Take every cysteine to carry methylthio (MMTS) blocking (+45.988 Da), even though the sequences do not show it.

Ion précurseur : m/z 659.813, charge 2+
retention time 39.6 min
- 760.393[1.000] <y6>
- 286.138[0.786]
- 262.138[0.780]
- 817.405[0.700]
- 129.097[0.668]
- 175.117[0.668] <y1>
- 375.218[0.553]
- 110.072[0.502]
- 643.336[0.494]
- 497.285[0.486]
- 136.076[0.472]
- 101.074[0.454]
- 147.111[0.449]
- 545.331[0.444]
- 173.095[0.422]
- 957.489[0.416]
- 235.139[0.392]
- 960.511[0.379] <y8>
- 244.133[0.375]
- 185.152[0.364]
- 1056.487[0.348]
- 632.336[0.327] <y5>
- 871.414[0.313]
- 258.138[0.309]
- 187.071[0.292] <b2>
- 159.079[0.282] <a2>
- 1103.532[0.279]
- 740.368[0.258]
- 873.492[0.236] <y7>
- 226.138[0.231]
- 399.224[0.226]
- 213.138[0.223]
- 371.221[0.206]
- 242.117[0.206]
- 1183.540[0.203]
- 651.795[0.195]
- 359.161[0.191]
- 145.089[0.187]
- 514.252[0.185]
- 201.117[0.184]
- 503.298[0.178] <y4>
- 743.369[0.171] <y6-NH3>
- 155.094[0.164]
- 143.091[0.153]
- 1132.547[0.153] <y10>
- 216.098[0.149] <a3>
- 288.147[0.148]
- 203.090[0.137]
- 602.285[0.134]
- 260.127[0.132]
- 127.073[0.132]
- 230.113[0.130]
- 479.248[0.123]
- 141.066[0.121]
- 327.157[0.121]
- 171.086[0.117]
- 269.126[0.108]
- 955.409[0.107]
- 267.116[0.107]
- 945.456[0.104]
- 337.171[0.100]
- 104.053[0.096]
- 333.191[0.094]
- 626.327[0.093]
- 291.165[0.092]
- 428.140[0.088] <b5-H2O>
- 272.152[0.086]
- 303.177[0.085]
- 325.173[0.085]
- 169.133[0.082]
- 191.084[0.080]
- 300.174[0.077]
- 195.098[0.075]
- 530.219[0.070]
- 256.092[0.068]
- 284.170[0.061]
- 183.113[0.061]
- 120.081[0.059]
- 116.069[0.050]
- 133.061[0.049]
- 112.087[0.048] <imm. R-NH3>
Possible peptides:
1) ADGDSIQENTIR: 0.99
Modified residues: none; Chemical formula: C52H87N17O23; Calculated mass: 1317.6161 Da; Cleavages seen: 7 of 11; Organism: Gallus gallus; Measured neutral mass: 1317.611 Da; Stretches of unproven order: A1-D2, G3-D4, N9-I11

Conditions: Sampled organism(s): Gallus gallus. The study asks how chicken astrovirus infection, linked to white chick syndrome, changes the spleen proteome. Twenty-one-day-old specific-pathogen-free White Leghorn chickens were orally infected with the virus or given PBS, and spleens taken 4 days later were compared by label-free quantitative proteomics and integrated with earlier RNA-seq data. Sample conditions: strain: specific-pathogen-free White Leghorn; material: spleen; time: 4 days post-infection. Proteins were subjected to digestion with trypsin. Instrument of acquisition: Q Exactive.